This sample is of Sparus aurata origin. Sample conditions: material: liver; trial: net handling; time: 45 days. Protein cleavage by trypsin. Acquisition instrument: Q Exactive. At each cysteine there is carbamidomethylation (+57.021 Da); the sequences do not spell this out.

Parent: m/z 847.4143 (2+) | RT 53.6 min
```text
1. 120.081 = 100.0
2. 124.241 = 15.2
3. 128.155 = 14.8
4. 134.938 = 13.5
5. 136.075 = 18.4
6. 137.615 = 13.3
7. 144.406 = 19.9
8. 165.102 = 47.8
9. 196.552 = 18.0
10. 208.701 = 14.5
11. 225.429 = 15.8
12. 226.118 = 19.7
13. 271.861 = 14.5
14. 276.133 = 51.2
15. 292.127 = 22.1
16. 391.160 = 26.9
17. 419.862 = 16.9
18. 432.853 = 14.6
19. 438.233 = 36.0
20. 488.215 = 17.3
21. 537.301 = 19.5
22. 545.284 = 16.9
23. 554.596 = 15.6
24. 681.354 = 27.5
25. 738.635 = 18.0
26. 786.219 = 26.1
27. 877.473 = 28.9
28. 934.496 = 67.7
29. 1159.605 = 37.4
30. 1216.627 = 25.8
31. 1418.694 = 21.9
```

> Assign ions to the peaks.
438.233 (y3); 537.301 (y4); 681.354 (y6); 877.473 (y8); 934.496 (y9); 1159.605 (y11); 1216.627 (y12); 1418.694 (y14); 276.133 (b2); 391.160 (b3); 226.118 (int(PQ)); 292.127 (int(YQ)); 120.081 (immonium F); 136.075 (immonium Y)

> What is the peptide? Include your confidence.
FQDSGPQGPVGSVYQK [confident]

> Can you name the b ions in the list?
b2 and b3.

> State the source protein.
Drebrin-like b (DBNL, A0A671YCF7), residues 150 to 165.